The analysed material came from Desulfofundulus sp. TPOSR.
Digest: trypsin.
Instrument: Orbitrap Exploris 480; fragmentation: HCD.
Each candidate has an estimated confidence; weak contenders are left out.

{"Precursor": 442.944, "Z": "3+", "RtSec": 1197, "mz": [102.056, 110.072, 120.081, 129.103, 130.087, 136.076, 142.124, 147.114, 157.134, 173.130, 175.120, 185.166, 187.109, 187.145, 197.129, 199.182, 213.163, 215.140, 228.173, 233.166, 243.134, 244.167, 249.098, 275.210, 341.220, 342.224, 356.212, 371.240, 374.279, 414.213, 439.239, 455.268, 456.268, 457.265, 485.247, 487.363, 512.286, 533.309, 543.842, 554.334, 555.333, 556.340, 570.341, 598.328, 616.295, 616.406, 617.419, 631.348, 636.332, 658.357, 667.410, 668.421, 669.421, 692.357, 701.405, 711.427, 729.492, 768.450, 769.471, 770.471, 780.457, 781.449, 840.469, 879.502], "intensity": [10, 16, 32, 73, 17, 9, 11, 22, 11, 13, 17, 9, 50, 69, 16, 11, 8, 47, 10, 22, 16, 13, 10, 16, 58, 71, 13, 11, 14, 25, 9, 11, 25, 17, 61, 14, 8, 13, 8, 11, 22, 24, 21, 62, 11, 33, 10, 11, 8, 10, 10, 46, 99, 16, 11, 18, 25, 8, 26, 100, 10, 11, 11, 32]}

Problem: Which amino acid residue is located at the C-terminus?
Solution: K (lysine).

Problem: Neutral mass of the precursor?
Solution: 1325.810 Da, which is the difference m/z − 1.00728 multiplied by 3.

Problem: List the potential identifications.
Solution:
  RQEAILEIVKK (firm)

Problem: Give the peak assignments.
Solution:
147.114	y1
275.210	y2
374.279	y3
487.363	y4
616.406	y5
729.492	y6
414.213	b3
485.247	b4
598.328	b5
711.427	b6
356.212	b6++
840.469	b7
129.103	y1-H2O
130.087	y1-NH3
570.341	a5
102.056	Imm-E